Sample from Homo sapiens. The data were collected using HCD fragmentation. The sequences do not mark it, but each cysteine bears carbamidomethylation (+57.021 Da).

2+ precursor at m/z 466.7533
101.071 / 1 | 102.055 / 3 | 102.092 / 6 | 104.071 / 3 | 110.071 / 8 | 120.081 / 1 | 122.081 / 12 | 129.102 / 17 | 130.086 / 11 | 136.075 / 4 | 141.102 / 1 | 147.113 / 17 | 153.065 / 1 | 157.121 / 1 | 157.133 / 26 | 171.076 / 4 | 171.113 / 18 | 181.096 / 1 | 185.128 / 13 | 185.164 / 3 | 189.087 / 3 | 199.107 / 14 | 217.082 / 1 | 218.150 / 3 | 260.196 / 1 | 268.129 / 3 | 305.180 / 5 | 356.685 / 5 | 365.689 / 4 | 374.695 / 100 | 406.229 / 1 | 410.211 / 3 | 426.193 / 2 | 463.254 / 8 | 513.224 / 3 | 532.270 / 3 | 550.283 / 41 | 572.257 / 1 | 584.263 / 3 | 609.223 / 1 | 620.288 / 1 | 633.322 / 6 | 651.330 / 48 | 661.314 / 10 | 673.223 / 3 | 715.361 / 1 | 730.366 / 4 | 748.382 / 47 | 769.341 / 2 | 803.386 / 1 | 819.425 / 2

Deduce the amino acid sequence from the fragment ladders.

In neutral form, the 2+ precursor at m/z 466.7533 has a mass of 931.492 Da.

The y-ion series, read from the C-terminus, with a start of 19.018 (water plus a proton):
y1 147.113: +128.095 = K
y2 218.150: +71.037 = A
y3 305.180: +87.030 = S
y4 406.229: +101.049 = T
y5 463.254: +57.025 = G
y6 550.283: +87.029 = S
y7 651.330: +101.047 = T
y8 748.382: +97.052 = P
y9 819.425: +71.043 = A
What is left from the last y ion to MH+: 113.07 = L/I

b series, N-terminal end first, starting from the mass of a proton (1.007):
b2 185.128: +184.121 = a gap (could be A + L/I, in either order)
b ion 715.361: +530.233 = a gap (residues unknown)
Delta (MH+ - H2O - last b): 199.13 = a gap (could be A + K, in either order)

The match is the peptide LAPTSGTSAK. Its calculated mass is 931.497 Da. Caveat: nothing in these steps tells L from I.

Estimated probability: 90%
Interpreted peaks: y1-H2O 129.102, y1-NH3 130.086, y1 147.113, a2 157.133, int TS-H2O 171.076, int PT-CO 171.113, int PT-H2O 181.096, b2 185.128, int TS 189.087, int PT 199.107, y2 218.150, y3 305.180, y8-H2O++ 365.689, y8++ 374.695, y4 406.229, y9++ 410.211, y5 463.254, y6-H2O 532.270, y6 550.283, y7-H2O 633.322, y7 651.330, b8 715.361, y8-H2O 730.366, y8 748.382, y9 819.425